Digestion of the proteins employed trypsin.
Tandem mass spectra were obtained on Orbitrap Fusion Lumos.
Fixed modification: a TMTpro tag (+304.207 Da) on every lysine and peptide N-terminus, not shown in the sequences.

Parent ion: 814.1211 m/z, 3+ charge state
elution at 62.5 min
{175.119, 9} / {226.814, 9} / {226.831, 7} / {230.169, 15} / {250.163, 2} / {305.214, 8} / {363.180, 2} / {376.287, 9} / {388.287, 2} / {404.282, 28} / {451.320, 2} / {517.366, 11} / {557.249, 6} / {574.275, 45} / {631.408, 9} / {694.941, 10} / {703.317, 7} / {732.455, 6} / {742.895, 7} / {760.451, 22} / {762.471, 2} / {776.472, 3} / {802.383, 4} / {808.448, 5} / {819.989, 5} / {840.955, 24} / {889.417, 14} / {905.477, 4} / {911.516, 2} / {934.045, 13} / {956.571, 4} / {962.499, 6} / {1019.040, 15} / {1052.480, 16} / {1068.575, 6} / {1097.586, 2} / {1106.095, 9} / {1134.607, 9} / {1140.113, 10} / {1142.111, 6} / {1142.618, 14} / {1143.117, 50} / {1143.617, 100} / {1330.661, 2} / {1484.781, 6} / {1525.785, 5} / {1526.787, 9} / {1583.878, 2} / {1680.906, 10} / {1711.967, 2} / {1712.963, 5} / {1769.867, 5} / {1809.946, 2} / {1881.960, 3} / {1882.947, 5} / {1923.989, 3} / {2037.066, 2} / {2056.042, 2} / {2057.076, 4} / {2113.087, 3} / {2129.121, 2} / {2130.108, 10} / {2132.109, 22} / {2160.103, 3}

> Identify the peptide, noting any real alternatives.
{"VINEPVKYSVEPNGMR": 0.99}

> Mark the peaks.
175.12 y1, 305.21 tag ion, 363.18 y3, 376.29 a1, 404.28 b1, 517.37 b2, 557.25 y5-NH3, 574.28 y5, 631.41 b3, 694.94 b7++, 703.32 y6, 732.46 a4, 742.90 y10++, 760.45 b4, 776.47 b8++, 802.38 y7, 808.45 p-NH3+++, 819.99 b9++, 840.96 y12++, 889.42 y8, 905.48 y13++, 934.05 b11++, 956.57 b6, 962.50 y14++, 1019.04 y15++, 1052.48 y9, 1484.78 y10, 1680.91 y12, 1809.95 y13, 1923.99 y14, 2037.07 y15